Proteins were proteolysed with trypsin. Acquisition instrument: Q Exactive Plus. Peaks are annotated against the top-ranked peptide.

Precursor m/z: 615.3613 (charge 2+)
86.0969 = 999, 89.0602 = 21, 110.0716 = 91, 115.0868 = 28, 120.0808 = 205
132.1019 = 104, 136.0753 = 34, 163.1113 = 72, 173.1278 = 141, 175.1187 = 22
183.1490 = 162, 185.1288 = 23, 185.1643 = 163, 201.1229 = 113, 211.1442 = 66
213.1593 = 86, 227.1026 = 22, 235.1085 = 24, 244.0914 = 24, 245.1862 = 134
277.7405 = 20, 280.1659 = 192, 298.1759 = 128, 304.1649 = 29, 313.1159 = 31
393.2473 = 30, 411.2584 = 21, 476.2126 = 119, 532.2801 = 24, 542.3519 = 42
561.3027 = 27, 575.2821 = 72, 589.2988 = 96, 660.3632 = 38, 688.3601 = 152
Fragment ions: 86.0969 is immonium L/I, 120.0808 is immonium F, 132.1019 is y1, 173.1278 is IS-CO internal, 183.1490 is PI-CO internal, 185.1643 is a2, 201.1229 is IS internal, 211.1442 is PI internal, 213.1593 is b2, 245.1862 is y2, 280.1659 is PIS-H2O internal, 298.1759 is PIS internal, 304.1649 is FGV internal, 411.2584 is PISI internal, 532.2801 is b5, 542.3519 is y5, 561.3027 is a6, 589.2988 is b6, 688.3601 is b7
Best candidate: VIGDFGVPISIL
How sure: 99%
Elemental formula: C59H96N12O16; Theoretical neutral mass: 1228.7067 Da; Bonds covered: 6 of 11; Order taken from the database: V1-I2, G3-F5, P8-S10